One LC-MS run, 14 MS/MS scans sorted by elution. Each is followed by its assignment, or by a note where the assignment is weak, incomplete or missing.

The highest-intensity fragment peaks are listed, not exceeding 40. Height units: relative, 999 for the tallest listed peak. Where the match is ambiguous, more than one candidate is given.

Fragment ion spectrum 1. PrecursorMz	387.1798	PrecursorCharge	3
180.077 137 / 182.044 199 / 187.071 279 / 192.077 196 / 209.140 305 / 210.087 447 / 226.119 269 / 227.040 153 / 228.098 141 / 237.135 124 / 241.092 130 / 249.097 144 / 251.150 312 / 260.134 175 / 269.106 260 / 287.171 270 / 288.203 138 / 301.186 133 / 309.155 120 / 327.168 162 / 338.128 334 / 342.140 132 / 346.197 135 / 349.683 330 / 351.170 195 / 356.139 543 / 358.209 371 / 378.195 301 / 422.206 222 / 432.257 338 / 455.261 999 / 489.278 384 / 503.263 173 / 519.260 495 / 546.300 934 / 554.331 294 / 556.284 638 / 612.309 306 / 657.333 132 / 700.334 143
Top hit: DASMHVPAGM(ox)K
Confidence: probable
Alternative assignments: n/a
Ion assignments:
* 187.071 = b2
* 260.134 = y5 2+
* 287.171 = y3-CH4SO
* 346.197 = y7-CH4SO 2+
* 351.170 = y3
* 358.209 = y4-CH4SO
* 378.195 = y7 2+
* 422.206 = y4
* 455.261 = y5-CH4SO
* 519.260 = y5
* 554.331 = y6-CH4SO

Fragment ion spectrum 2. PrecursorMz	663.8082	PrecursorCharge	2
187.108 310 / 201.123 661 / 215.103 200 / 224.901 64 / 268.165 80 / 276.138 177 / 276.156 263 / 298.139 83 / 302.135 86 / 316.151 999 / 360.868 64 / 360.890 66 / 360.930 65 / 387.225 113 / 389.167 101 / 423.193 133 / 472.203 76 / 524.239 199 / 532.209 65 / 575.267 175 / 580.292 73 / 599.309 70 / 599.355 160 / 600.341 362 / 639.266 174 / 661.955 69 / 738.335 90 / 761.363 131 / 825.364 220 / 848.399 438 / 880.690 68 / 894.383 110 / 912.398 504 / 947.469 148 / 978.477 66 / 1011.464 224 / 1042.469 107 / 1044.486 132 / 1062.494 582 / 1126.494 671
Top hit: TVDVSSVDTM(ox)KE
Confidence: confident
Alternative assignments: n/a
Ion assignments:
* 187.108 = VS internal
* 201.123 = b2
* 215.103 = VD internal
* 276.138 = M(ox)K internal
* 276.156 = y2
* 298.139 = b3-H2O
* 302.135 = DVS internal
* 316.151 = b3
* 389.167 = DVSS internal
* 423.193 = y3
* 524.239 = y4
* 575.267 = y5-CH4SO
* 639.266 = y5
* 738.335 = y6
* 761.363 = y7-CH4SO
* 825.364 = y7
* 848.399 = y8-CH4SO
* 894.383 = y8-H2O
* 912.398 = y8
* 947.469 = y9-CH4SO
* 1011.464 = y9
* 1062.494 = y10-CH4SO
* 1126.494 = y10

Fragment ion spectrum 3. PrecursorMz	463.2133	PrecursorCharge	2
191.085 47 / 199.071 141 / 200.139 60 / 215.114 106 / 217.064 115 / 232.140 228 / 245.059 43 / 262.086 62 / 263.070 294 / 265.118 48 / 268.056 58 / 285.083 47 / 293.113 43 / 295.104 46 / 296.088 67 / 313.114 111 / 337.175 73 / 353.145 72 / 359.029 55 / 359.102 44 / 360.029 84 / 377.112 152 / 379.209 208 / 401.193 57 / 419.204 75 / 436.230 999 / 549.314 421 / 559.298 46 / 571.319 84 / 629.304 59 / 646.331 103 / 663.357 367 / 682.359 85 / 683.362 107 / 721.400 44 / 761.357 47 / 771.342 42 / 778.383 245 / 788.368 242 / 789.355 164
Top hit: M(ox)DNLGFGR
Confidence: confident
Alternative assignments: n/a
Ion assignments:
* 199.071 = b2-CH4SO
* 215.114 = y2-NH3
* 232.140 = y2
* 245.059 = b2-H2O
* 263.070 = b2
* 313.114 = b3-CH4SO
* 359.102 = b3-H2O
* 377.112 = b3
* 379.209 = y3
* 419.204 = y4-NH3
* 436.230 = y4
* 549.314 = y5
* 646.331 = y6-NH3
* 663.357 = y6
* 761.357 = y7-NH3
* 778.383 = y7

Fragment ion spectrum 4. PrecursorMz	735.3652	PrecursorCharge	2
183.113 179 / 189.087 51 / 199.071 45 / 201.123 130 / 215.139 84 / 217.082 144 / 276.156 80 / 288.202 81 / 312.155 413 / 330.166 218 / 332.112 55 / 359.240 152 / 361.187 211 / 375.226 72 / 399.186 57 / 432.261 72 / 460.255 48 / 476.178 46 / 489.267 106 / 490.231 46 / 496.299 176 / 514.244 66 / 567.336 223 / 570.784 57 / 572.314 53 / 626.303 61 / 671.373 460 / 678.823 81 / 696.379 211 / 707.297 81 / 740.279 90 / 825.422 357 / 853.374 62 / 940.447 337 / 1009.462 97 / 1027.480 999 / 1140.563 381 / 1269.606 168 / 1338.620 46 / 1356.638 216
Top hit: ISELSDEEAHAIR
Confidence: confident
Alternative assignments: n/a
Ion assignments:
* 183.113 = b2-H2O
* 189.087 = SE-CO internal
* 199.071 = SE-H2O internal
* 201.123 = b2
* 217.082 = SE internal
* 288.202 = y2
* 312.155 = b3-H2O
* 330.166 = b3
* 332.112 = SDE internal
* 359.240 = y3
* 496.299 = y4
* 514.244 = y9 2+
* 567.336 = y5
* 570.784 = y10 2+
* 626.303 = y11-H2O 2+
* 678.823 = y12 2+
* 696.379 = y6
* 825.422 = y7
* 940.447 = y8
* 1009.462 = y9-H2O
* 1027.480 = y9
* 1140.563 = y10
* 1269.606 = y11
* 1338.620 = y12-H2O
* 1356.638 = y12

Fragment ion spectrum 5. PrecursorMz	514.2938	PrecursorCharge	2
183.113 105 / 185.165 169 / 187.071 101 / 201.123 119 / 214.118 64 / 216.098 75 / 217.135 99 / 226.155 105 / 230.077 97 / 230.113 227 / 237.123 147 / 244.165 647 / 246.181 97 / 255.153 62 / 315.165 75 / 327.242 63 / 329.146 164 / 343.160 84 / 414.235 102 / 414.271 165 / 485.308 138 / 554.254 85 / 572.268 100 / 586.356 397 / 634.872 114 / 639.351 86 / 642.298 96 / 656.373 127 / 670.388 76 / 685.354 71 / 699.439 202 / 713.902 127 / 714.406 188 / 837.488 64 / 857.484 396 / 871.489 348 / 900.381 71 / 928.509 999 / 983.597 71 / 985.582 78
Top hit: VGGDITAGLPK
Confidence: confident
Alternative assignments: n/a
Ion assignments:
* 214.118 = b3
* 226.155 = y2-H2O
* 230.077 = GGD internal
* 230.113 = TAG internal
* 244.165 = y2
* 329.146 = b4
* 343.160 = GGDI internal
* 414.271 = y4
* 485.308 = y5
* 586.356 = y6
* 699.439 = y7
* 871.489 = y9
* 928.509 = y10

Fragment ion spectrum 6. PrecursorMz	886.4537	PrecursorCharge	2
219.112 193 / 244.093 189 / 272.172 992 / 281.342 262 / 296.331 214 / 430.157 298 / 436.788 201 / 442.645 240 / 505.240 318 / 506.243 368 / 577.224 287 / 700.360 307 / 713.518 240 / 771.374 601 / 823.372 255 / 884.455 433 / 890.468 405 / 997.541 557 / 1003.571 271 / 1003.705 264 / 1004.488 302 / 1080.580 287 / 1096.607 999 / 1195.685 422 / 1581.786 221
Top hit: FDENAVVLLNAQGEPR
Confidence: probable
Alternative assignments: n/a
Ion assignments:
* 244.093 = EN internal
* 272.172 = y2
* 430.157 = DENA internal
* 577.224 = b5
* 771.374 = y7
* 884.455 = y8
* 997.541 = y9
* 1096.607 = y10
* 1195.685 = y11

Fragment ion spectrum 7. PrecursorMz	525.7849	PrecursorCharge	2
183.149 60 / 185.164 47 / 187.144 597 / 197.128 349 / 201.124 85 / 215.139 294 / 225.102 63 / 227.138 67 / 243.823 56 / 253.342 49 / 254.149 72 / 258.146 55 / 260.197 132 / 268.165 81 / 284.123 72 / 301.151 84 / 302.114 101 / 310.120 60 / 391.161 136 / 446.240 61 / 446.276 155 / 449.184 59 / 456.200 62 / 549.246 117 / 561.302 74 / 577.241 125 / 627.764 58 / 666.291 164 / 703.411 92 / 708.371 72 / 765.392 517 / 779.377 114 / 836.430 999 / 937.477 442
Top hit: LTAGFDWLK
Confidence: confident
Alternative assignments: n/a
Ion assignments:
* 187.144 = a2
* 197.128 = b2-H2O
* 215.139 = b2
* 260.197 = y2
* 268.165 = b3-H2O
* 302.114 = DW internal
* 391.161 = AGFD internal
* 446.276 = y3
* 449.184 = FDW internal
* 561.302 = y4
* 708.371 = y5
* 765.392 = y6
* 836.430 = y7
* 937.477 = y8

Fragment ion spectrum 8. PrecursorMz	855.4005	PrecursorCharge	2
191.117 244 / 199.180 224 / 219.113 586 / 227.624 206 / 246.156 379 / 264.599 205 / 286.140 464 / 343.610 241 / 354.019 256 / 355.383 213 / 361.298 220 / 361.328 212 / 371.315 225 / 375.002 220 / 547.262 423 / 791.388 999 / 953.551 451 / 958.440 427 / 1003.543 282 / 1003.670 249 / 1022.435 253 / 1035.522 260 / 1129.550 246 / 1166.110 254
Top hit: FAALDAVM(ox)NVDWDAR
Confidence: probable
Alternative assignments: n/a
Ion assignments:
* 191.117 = a2
* 219.113 = b2
* 246.156 = y2
* 286.140 = DAV internal
* 547.262 = y4
* 958.440 = y8-CH4SO
* 1022.435 = y8

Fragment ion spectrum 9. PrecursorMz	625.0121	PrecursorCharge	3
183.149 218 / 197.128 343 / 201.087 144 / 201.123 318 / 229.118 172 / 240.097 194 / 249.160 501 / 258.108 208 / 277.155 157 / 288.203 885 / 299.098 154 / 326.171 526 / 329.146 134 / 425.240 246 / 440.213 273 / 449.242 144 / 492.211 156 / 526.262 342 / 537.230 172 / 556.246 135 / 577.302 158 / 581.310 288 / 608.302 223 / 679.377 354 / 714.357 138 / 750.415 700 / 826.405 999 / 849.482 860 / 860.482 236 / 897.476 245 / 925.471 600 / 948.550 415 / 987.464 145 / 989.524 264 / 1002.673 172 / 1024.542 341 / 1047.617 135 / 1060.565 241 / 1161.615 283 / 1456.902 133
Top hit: ERIPDSQVVVAYIDLR
Confidence: probable
Alternative assignments: n/a
Ion assignments:
* 201.123 = ID-CO internal
* 229.118 = ID internal
* 249.160 = YI-CO internal
* 277.155 = YI internal
* 288.203 = y2
* 326.171 = IPD internal
* 679.377 = y5
* 750.415 = y6
* 826.405 = b7
* 849.482 = y7
* 897.476 = a8
* 925.471 = b8
* 948.550 = y8
* 1024.542 = b9
* 1047.617 = y9

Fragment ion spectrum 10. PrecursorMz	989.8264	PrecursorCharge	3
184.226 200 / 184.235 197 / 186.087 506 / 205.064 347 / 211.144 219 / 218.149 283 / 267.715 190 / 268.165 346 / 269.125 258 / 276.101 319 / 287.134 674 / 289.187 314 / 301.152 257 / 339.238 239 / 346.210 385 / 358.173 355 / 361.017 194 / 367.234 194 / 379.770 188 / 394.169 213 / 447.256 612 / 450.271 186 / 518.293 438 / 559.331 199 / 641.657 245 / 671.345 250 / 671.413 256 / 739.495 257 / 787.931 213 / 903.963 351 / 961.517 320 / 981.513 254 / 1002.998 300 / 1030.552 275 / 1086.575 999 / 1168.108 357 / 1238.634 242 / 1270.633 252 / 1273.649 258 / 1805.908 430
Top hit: TANAAGM(ox)YPLGVTWGYRPGDELLATGAAK
Confidence: probable
Alternative assignments: n/a
Ion assignments:
* 186.087 = AN internal
* 205.064 = GM(ox) internal
* 211.144 = PL internal
* 218.149 = y2
* 268.165 = PLG internal
* 269.125 = b3-H2O
* 276.101 = AGM(ox) internal
* 287.134 = b3
* 289.187 = y3
* 301.152 = ATGA internal
* 346.210 = y4
* 358.173 = b4
* 367.234 = PLGV internal
* 447.256 = y5
* 518.293 = y6
* 981.513 = y19 2+
* 1086.575 = y21 2+
* 1168.108 = y22 2+
* 1805.908 = y17

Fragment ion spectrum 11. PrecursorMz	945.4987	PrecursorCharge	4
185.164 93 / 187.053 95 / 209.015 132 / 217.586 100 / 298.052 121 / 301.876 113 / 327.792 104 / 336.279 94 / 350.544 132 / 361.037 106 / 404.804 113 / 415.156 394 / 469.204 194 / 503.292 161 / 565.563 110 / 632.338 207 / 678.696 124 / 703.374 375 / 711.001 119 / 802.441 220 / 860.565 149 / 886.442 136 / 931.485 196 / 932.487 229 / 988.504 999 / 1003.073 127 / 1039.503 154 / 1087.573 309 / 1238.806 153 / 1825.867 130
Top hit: DGGNAVGVSGLDADTILAKPSPNASTLGLVGEVAEINTR
Confidence: possible
Alternative assignments: n/a
Ion assignments:
* 415.156 = b5
* 503.292 = y4
* 632.338 = y5
* 703.374 = y6
* 802.441 = y7
* 931.485 = y8
* 932.487 = y8 M+1
* 988.504 = y9
* 1087.573 = y10

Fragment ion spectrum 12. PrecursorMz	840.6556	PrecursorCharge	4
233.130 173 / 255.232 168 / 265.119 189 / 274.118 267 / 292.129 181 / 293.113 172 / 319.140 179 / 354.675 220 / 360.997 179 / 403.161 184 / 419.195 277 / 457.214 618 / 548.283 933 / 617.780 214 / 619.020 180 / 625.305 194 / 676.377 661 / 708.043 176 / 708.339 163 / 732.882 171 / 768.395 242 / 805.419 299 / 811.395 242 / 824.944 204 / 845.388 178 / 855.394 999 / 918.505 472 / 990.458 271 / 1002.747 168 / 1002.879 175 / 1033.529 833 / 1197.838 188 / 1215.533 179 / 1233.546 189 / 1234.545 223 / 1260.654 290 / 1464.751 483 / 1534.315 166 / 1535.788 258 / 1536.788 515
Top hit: RADNPATEYQSWEYLAGFNIDLEKPFER
Confidence: probable
Alternative assignments: n/a
Ion assignments:
* 265.119 = EY-CO internal
* 274.118 = SW internal
* 292.129 = YQ internal
* 293.113 = EY internal
* 319.140 = GFN internal
* 354.675 = b7-H2O 2+
* 403.161 = SWE internal
* 419.195 = b8-H2O 2+
* 457.214 = b4
* 548.283 = y4
* 625.305 = b6
* 676.377 = y5
* 708.339 = b7-H2O
* 732.882 = y12 2+
* 768.395 = y13 2+
* 805.419 = y6
* 824.944 = y14 2+
* 855.394 = b8
* 918.505 = y7
* 1033.529 = y8
* 1215.533 = b11-H2O
* 1233.546 = b11
* 1234.545 = b11 M+1
* 1260.654 = y10
* 1464.751 = y12
* 1535.788 = y13

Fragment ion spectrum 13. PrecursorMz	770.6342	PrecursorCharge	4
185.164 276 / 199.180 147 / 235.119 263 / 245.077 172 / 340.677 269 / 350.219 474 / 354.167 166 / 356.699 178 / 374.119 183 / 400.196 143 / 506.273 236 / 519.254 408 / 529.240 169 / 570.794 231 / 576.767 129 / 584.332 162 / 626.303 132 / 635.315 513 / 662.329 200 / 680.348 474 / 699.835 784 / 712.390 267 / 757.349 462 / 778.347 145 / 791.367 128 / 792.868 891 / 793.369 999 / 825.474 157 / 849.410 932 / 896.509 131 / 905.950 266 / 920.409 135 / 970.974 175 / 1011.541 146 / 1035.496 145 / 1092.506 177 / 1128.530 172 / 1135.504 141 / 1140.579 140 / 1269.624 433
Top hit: VIHPHQIADEEIIADFVDEIDEGYRR
Confidence: confident
Alternative assignments: n/a
Ion assignments:
* 185.164 = a2
* 235.119 = HP internal
* 245.077 = DE internal
* 340.677 = y5 2+
* 350.219 = b3
* 356.699 = b6 2+
* 374.119 = DEE internal
* 506.273 = b9 2+
* 519.254 = y8 2+
* 570.794 = b10 2+
* 576.767 = y9 2+
* 584.332 = b5
* 626.303 = y10 2+
* 635.315 = b11 2+
* 662.329 = PHQIAD internal
* 680.348 = y5
* 699.835 = y11 2+
* 712.390 = b6
* 757.349 = y12 2+
* 778.347 = y6-NH3
* 792.868 = y13 2+
* 793.369 = y13 2+ M+1
* 825.474 = b7
* 849.410 = y14 2+
* 896.509 = b8
* 905.950 = y15 2+
* 1011.541 = b9
* 1092.506 = y18 2+
* 1135.504 = y9-NH3
* 1140.579 = b10
* 1269.624 = b11

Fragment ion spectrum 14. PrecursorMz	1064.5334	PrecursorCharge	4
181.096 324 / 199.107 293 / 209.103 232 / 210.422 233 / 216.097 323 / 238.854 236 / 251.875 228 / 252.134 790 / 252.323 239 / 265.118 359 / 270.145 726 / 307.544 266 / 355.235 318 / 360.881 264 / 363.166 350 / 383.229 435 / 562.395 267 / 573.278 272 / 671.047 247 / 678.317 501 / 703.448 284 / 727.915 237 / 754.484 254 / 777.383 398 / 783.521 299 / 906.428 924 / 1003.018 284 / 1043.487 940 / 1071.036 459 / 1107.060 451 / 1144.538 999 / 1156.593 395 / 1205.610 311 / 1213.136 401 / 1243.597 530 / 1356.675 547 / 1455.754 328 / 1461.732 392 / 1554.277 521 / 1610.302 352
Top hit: YEPTAINTFLNAADFYLVAHALSGGYVLVTHEVSSNSQR
Confidence: possible
Alternative assignments: n/a
Ion assignments:
* 252.134 = PTA-H2O internal
* 265.118 = a2
* 270.145 = PTA internal
* 363.166 = NTF internal
* 383.229 = PTAI internal
* 573.278 = y5-H2O
* 678.317 = y6
* 777.383 = y7
* 906.428 = y8
* 1043.487 = y9
* 1071.036 = y20 2+
* 1144.538 = y10
* 1243.597 = y11
* 1356.675 = y12
* 1455.754 = y13

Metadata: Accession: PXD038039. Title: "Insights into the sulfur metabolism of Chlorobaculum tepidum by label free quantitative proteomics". Material from Chlorobaculum tepidum TLS was analysed. Sample conditions: material: whole cell lysate; time: 40 hours post incubation. The digest was prepared with trypsin. The experiment used HCD for fragmentation.